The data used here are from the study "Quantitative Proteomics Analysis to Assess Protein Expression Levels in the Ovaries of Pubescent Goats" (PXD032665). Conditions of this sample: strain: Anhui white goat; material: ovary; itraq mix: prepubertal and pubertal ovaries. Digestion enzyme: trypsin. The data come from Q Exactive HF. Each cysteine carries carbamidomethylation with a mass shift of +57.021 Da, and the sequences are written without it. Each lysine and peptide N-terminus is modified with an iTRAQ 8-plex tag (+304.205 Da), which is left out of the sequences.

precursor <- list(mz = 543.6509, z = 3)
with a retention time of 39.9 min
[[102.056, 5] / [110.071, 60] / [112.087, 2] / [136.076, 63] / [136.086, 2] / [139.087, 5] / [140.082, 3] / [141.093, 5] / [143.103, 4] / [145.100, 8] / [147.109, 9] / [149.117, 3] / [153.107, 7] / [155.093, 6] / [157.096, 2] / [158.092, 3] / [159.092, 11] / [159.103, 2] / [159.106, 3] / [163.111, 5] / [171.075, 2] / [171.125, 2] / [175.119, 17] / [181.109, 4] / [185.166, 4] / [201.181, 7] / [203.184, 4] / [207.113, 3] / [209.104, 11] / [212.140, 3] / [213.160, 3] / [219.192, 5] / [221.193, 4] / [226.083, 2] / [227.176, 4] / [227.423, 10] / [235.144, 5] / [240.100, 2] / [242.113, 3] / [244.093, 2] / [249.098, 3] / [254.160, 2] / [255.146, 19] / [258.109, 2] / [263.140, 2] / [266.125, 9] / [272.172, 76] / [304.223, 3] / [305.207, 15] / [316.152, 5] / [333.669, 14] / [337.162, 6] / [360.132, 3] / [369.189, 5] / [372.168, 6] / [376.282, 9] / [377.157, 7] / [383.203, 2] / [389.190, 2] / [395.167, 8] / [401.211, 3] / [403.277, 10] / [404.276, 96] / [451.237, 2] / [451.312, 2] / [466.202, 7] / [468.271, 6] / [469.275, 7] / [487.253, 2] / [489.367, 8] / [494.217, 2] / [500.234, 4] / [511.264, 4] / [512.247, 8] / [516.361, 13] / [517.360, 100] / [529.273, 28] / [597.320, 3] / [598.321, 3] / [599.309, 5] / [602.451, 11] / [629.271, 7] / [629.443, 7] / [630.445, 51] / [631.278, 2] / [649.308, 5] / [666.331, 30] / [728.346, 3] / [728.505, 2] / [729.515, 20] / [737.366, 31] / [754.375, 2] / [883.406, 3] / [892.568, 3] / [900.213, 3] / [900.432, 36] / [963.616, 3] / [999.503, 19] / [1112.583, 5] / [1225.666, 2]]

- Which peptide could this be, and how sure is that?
  VLIVYAHQEPR
Confidence: secure, 99%

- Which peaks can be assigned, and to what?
  102.056 immonium E, 110.071 immonium H, 112.087 immonium R-NH3, 136.076 immonium Y, 158.092 y1-NH3, 175.119 y1, 181.109 internal-AH-CO, 185.166 internal-IV-CO, 209.104 internal-AH, 213.160 internal-IV, 227.176 internal-LI, 235.144 internal-VY-CO, 240.100 internal-QE-H2O, 254.160 y2-H2O, 255.146 y2-NH3, 258.109 internal-QE, 263.140 internal-VY, 266.125 internal-HQ, 272.172 y2, 333.669 y5++, 337.162 internal-AHQ, 369.189 y6++, 372.168 internal-YAH, 376.282 a1, 377.157 internal-HQE-H2O, 383.203 y3-H2O, 395.167 internal-HQE, 401.211 y3, 404.276 b1, 466.202 internal-AHQE, 489.367 a2, 511.264 y4-H2O, 512.247 y4-NH3, 517.360 b2, 529.273 y4, 602.451 a3, 630.445 b3, 649.308 y5-NH3, 666.331 y5, 729.515 b4, 737.366 y6, 883.406 y7-NH3, 892.568 b5, 900.432 y7, 963.616 b6, 999.503 y8, 1112.583 y9, 1225.666 y10

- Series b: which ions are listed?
  b1, b2, b3, b4, b5 and b6.